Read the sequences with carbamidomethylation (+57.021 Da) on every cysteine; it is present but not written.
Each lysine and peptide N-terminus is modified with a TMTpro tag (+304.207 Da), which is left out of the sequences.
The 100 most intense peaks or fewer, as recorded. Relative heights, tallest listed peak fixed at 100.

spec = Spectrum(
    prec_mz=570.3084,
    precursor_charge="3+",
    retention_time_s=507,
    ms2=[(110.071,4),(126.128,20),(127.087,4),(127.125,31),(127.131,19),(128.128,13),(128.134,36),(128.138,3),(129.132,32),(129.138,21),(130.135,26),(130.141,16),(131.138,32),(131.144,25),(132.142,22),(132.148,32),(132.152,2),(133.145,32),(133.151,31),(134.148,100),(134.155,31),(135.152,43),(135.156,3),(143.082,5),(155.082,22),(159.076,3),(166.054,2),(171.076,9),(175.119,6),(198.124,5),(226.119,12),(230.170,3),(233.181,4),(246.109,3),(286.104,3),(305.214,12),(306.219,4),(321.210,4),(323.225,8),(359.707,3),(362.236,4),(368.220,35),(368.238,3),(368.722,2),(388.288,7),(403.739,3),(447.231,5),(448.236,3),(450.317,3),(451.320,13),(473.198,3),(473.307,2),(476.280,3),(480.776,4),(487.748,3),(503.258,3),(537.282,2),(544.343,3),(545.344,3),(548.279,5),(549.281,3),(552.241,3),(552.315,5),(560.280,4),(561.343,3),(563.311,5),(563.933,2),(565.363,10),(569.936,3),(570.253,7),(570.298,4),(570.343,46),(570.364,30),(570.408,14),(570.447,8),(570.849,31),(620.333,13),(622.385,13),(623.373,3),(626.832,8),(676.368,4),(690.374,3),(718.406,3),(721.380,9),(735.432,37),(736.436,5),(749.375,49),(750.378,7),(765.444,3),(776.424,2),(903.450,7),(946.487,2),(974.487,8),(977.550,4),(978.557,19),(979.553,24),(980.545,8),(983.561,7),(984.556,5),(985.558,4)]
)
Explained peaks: 126.128 reporter; 127.087 int(PG-CO); 127.125 reporter; 127.131 reporter; 128.128 reporter; 128.134 reporter; 128.138 reporter; 129.132 reporter; 129.138 reporter; 130.135 reporter; 130.141 reporter; 131.138 reporter; 131.144 reporter; 132.142 reporter; 132.148 reporter; 132.152 reporter; 133.145 reporter; 133.151 reporter; 134.148 reporter; 134.155 reporter; 135.152 reporter; 135.156 reporter; 143.082 int(P[Oxidation]G-CO); 155.082 int(PG); 171.076 int(P[Oxidation]G); 226.119 int(PGA); 305.214 tag ion; 306.219 tag ion M+1; 359.707 y4-NH3^2; 362.236 b1; 368.220 y4^2; 368.722 y4^2 M+1; 403.739 y5^2; 451.320 y1; 476.280 b2; 480.776 y7^2; 563.311 b3; 565.363 y2; 620.333 b4; 622.385 y3; 718.406 y4-NH3; 721.380 a5; 735.432 y4; 736.436 y4 M+1; 749.375 b5; 750.378 b5 M+1; 903.450 b7; 946.487 a8; 974.487 b8
Possible sequences: {"GNSGEPGAP[Oxidation]GNK": "90%"}
Monoisotopic mass: 1707.9037 Da | Error: -0.2 ppm | Intensity explained: 72% | Bond coverage: 10 of 11 | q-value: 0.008 | Protein's organism: Mus musculus | Observed mass: 1707.903 Da | Stretches of unproven order: P6-G7

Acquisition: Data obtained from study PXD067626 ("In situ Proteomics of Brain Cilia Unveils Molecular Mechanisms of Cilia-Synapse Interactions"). Biological source: Mus musculus. Experimental condition: extract: streptavidin-enriched biotinylated proteins; fraction: fraction 5. The protease here was trypsin. The experiment used HCD for fragmentation.